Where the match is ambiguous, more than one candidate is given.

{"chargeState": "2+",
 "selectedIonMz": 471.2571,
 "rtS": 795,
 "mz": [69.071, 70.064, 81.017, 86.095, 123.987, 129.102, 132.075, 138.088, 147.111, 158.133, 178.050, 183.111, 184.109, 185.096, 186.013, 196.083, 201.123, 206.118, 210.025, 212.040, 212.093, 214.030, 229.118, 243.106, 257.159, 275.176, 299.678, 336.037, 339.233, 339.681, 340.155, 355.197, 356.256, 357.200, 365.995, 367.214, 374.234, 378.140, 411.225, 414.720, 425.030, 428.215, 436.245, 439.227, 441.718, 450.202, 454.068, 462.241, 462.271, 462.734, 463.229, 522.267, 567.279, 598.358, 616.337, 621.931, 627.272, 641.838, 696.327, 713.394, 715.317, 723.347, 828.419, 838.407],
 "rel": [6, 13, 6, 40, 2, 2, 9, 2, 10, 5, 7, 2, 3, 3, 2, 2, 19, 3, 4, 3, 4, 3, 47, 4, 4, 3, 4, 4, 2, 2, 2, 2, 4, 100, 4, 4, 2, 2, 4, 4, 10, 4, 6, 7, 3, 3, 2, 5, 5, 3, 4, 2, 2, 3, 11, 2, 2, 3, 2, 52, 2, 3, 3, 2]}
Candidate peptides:
1. IDPNQVQK [0.98]
Mods: none
Theoretical neutral mass: 940.4978 Da
Error: +2.0 ppm
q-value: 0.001
Stretches of unproven order: N4-Q5
Annotated peaks: {"P immonium": 70.064, "L/I immonium": 86.095, "y1-H2O": 129.102, "y1": 147.111, "a2": 201.123, "b2": 229.118, "y2-H2O": 257.159, "y2": 275.176, "y6++": 357.200, "y3": 374.234, "y7++": 414.720, "int. PNQV": 439.227, "prec-NH3++": 462.734, "y5": 616.337, "y6": 713.394, "y7": 828.419}

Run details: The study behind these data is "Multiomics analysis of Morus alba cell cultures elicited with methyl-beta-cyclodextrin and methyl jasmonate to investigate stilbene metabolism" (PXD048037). The biological material was derived from Morus alba. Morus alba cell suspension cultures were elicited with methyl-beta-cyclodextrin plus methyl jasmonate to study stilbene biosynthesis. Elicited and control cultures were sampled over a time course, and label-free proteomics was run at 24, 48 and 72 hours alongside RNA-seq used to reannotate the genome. Experimental condition: material: suspension culture cells; extract: total protein, phenol extraction, tryptic digest. Peptides were generated by digestion with trypsin. MS/MS on 6550 iFunnel Q-TOF LC/MS, fragmentation by CID.